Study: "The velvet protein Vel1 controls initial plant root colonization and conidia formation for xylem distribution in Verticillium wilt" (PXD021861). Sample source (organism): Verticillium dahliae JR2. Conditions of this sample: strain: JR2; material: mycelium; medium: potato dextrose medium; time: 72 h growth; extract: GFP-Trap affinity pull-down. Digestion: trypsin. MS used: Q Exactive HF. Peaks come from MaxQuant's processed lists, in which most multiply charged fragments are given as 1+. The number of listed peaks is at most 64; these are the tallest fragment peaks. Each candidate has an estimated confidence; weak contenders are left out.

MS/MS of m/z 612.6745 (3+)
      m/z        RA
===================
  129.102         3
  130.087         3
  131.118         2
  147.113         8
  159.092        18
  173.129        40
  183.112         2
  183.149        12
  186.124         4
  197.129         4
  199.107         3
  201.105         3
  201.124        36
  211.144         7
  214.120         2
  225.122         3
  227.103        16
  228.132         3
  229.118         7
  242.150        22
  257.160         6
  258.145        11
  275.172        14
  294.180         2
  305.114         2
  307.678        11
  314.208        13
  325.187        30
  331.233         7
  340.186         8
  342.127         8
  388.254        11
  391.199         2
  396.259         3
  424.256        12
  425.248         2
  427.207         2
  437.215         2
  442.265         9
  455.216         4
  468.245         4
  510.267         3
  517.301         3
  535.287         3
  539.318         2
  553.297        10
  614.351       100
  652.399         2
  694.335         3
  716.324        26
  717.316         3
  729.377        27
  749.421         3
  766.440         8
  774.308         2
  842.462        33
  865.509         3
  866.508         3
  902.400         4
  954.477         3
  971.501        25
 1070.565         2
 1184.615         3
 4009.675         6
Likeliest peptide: none found